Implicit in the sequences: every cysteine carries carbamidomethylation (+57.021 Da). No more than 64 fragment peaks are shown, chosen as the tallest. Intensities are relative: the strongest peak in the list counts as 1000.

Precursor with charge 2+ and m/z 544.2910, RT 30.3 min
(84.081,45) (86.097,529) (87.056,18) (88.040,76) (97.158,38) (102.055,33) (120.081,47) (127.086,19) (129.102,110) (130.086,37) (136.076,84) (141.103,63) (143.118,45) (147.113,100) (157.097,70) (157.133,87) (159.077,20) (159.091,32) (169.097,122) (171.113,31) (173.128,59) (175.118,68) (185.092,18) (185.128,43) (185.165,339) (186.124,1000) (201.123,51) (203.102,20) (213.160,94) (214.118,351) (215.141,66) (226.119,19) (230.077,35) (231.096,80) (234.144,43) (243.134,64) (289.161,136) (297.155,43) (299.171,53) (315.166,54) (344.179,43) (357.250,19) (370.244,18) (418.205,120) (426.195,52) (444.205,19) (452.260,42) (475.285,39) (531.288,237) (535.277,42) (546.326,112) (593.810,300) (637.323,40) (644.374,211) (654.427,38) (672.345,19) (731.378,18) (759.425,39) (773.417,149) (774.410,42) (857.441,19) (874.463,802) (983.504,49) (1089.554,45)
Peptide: NVTEIIEGGR
Assignment confidence: very strong, 99%
Lower-ranked matches: none
PTMs: none
Chemical formula: C45H78N14O17
Calculated mass: 1086.5669 Da
Mass error: +0.5 ppm
Cleavages seen: 7 of 9
Protein match: non-specific serine/threonine protein kinase (PSYICH_LOCUS4557, A0A9P0CR31)
Location: 1498-1507
Precursor neutral mass: 1086.567 Da
Order not fixed by the main ion series: N1-V2
Fragment matches: 175.118 (y1), 289.161 (y3), 418.205 (y4), 531.288 (y5), 644.374 (y6), 773.417 (y7), 874.463 (y8), 214.118 (b2), 315.166 (b3), 444.205 (b4), 857.441 (y8-NH3), 297.155 (b3-H2O), 426.195 (b4-H2O), 87.056 (a1), 186.124 (a2), 173.128 (internal VT-CO), 201.123 (internal VT), 203.102 (internal TE-CO), 215.141 (internal EI-CO), 231.096 (internal TE), 243.134 (internal EI), 344.179 (internal TEI), 86.097 (immonium L/I), 102.055 (immonium E)

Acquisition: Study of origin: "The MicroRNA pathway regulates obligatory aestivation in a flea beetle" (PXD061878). The sample was prepared from Psylliodes chrysocephalus. Recorded for this sample: material: whole body, adult females (pool of 4). The protease used was trypsin. MS2 spectra: HCD, acquired on Q Exactive.